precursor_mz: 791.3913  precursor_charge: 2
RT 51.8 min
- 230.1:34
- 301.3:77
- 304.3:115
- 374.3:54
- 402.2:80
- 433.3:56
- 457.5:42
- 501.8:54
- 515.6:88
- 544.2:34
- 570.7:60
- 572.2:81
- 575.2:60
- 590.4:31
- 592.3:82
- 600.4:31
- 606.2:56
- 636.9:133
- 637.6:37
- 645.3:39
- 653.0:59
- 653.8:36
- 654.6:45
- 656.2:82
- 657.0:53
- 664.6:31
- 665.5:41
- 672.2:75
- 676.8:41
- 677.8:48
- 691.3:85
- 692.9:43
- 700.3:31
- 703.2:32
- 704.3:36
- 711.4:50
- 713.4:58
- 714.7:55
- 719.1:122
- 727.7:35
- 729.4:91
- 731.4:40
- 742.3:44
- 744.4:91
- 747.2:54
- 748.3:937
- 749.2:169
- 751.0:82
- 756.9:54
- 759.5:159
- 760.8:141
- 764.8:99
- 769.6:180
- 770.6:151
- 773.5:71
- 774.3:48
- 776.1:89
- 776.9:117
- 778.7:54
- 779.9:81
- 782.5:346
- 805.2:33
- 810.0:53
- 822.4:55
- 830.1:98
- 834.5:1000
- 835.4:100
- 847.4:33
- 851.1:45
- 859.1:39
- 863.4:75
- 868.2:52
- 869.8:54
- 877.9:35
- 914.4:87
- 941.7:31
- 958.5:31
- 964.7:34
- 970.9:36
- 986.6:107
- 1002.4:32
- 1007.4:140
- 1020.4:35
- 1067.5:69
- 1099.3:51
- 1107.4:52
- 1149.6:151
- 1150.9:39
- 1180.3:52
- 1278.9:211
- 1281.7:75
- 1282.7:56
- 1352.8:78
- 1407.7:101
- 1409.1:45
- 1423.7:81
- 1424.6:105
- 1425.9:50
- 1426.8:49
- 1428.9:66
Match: (+229.16)-ATLGFDWEEER
Match confidence: 99%
Elemental formula: C68[13C]4H105N16[15N]O23
Precursor error: +0.4 ppm
Matched intensity: 43%
Bond coverage: 9 of 10
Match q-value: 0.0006
Protein match: Condensin complex subunit 1 (Ncapd2, Q8K2Z4)
Position in protein: 156-166
Species: Mus musculus
Residues whose order the peaks leave open: W7-E8
Matched peaks: y2 = 304.3 | y3 = 433.3 | y5 = 748.3 | y6 = 863.4 | y8 = 1067.5 | y10 = 1281.7 | b1 = 301.3 | b2 = 402.2 | b3 = 515.6 | b4 = 572.2 | b6 = 834.5 | b8 = 1149.6 | b9 = 1278.9 | b10 = 1407.7 | y5-NH3 = 731.4 | a2 = 374.3 | precursor-H2O++ = 782.5 | y5 isotope = 749.2 | b6 isotope = 835.4 | y10 isotope = 1282.7

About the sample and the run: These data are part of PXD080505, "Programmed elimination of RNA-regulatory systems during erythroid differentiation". The study covers Homo sapiens and Mus musculus. The sample: material: sorted blood reticulocytes; method: TMT multiplexed, SPS-MS3 with FAIMS; fraction: BPRP fraction 01. Digestion was done with trypsin. Tandem mass spectra were obtained by CID. Fragment m/z values are accurate only to about 0.5.